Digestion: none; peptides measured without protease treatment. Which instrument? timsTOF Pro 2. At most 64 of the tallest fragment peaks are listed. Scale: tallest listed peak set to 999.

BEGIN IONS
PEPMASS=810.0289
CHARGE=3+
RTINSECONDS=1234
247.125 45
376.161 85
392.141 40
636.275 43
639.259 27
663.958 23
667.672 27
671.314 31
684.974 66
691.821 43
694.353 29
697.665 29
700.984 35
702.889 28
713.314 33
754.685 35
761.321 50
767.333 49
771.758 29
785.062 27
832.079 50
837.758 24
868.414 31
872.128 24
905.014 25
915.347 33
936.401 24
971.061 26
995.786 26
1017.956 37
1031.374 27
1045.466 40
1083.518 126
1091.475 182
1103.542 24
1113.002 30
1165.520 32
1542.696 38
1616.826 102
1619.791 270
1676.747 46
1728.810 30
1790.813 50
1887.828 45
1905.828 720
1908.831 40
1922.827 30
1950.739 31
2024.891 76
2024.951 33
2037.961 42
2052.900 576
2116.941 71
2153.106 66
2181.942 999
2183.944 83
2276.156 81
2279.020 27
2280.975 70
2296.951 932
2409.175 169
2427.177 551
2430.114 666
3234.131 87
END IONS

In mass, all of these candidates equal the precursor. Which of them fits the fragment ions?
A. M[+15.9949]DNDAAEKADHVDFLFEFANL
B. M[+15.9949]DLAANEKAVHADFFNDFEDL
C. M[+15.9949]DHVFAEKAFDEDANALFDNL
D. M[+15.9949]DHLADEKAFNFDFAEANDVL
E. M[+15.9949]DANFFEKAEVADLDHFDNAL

B; M[+15.9949]DLAANEKAVHADFFNDFEDL. Series b and y, matched ions: 3 for A, 13 for B, 4 for C, 3 for D and 3 for E.

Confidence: 0.99
Marked peaks:
247.125  y2
376.161  b3
392.141  internal DFE
684.974  y18^3
691.821  b13^2
761.321  b7
1017.956  b18-H2O^2
1083.518  y19^2
1091.475  b19^2
1676.747  b15
1790.813  b16
1887.828  b17-H2O
1905.828  b17
2024.891  a18
2052.900  b18
2181.942  b19
2279.020  b20-H2O
2280.975  y20
2296.951  b20